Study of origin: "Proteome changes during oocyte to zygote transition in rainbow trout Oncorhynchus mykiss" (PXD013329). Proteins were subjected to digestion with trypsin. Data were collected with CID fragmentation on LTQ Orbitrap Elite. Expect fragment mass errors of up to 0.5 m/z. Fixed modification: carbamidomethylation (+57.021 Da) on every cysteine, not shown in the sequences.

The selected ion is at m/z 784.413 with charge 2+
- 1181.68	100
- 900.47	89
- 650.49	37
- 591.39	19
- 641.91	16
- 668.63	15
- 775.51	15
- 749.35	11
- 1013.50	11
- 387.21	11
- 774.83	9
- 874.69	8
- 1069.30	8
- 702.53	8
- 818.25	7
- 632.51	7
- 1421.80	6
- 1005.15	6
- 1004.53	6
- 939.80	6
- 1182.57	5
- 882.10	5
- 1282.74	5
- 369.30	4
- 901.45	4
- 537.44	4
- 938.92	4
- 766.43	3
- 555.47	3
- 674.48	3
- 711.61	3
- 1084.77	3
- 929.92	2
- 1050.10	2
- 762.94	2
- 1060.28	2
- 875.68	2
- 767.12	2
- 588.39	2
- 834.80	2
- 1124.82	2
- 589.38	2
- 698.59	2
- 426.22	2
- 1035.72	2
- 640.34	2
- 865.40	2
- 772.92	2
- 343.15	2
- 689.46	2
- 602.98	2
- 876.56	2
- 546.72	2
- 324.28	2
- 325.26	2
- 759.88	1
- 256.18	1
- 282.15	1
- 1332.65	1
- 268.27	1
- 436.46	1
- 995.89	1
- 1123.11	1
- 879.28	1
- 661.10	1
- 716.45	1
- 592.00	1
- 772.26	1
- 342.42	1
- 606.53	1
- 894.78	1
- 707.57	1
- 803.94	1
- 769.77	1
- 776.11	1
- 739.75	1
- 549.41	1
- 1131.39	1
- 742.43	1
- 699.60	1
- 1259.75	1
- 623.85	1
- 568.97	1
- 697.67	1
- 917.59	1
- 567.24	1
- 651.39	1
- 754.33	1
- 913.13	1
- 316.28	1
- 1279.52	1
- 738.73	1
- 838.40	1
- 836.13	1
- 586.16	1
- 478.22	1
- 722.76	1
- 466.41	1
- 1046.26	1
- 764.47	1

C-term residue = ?
It is glutamine (Q).

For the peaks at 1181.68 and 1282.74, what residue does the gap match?
The two peaks differ by 101.06; this matches threonine (T), residue mass 101.05.

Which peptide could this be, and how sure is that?
ATLTPALPETFHAAQ, probability 99%

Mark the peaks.
y11	1181.68
y8	900.47
b7-H2O	650.49
y11++	591.39
y12++	641.91
b7	668.63
precursor-H2O++	775.51
y14++	749.35
y9	1013.50
b4	387.21
b14	1421.80
y11 M+1	1182.57
y12	1282.74
b4-H2O	369.30
y8 M+1	901.45
b6-H2O	537.44
b6	555.47
y6	674.48
b7-H2O M+1	651.39